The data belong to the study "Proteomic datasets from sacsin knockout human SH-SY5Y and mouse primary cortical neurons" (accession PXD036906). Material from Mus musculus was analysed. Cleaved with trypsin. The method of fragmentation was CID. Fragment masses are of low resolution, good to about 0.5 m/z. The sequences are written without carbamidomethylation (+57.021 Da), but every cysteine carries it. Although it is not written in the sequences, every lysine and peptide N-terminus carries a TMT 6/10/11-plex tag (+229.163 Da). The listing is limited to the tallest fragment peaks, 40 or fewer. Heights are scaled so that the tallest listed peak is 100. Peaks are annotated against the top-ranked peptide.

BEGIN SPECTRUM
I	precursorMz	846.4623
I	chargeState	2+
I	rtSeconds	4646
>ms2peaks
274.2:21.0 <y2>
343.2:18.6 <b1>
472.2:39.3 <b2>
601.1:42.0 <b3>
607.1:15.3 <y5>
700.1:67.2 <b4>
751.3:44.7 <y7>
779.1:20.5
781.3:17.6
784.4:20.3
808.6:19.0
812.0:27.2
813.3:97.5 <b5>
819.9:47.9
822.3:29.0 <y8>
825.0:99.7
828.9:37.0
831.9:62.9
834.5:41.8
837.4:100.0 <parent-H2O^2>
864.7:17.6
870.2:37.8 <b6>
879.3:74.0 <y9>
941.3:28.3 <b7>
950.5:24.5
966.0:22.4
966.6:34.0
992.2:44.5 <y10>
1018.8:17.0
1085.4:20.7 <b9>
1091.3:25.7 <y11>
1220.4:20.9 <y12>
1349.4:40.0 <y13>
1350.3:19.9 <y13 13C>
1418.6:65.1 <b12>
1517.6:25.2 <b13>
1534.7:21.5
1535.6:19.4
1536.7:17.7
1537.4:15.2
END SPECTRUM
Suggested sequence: IEEVIGAGSFGEVR (prob. 0.99)
Chemical formula: C72[13C]4H123N18[15N]O24
Monoisotopic mass: 1690.9093 Da
Error: +0.4 ppm
Intensity explained: 60%
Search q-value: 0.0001